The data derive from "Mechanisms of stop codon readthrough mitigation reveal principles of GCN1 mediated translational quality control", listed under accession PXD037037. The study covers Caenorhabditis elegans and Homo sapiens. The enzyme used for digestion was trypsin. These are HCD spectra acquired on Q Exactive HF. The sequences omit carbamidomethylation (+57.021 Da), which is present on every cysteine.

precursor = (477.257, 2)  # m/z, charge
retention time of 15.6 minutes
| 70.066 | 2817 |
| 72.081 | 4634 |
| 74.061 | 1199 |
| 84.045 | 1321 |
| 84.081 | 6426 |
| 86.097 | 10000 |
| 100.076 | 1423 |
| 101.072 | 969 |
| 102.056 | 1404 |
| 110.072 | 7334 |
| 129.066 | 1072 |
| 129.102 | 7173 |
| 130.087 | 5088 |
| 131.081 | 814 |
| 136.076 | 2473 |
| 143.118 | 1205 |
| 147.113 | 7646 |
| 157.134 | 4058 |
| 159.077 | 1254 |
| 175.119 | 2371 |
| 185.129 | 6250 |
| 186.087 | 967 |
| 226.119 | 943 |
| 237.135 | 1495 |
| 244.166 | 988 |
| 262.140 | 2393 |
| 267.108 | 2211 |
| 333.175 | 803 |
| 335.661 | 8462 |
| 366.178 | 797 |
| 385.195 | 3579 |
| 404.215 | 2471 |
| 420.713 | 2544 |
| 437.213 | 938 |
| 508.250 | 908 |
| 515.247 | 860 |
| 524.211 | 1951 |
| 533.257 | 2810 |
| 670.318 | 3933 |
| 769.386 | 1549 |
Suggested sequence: LAVHEAADK
Certainty: 99%
Could also be: none close
Mods: none
Formula: C41H68N12O14
Calculated monoisotopic mass: 952.4978 Da
Share of listed intensity explained: 82%
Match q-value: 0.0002
Protein match: Interferon-related developmental regulator N-terminal domain-containing protein (CELE_F58B3.6, Q20965)
Residues: 385-393
Protein's organism: Caenorhabditis elegans
Observed mass: 952.499 Da
Order taken from the database: none
Assignments:
72.08 imm(V)
84.05 imm(E-H2O)
84.08 imm(K-NH3)
86.10 imm(L/I)
102.06 imm(E)
110.07 imm(H)
129.10 y1-H2O+
130.09 y1-NH3+
147.11 y1+
157.13 a2+
185.13 b2+
237.14 internal VH
262.14 y2+
267.11 internal HE
333.18 y3+
335.66 y6++
366.18 internal VHE
385.20 y7++
404.22 y4+
420.71 y8++
437.21 internal AVHE
515.25 y5-H2O+
533.26 y5+
670.32 y6+
769.39 y7+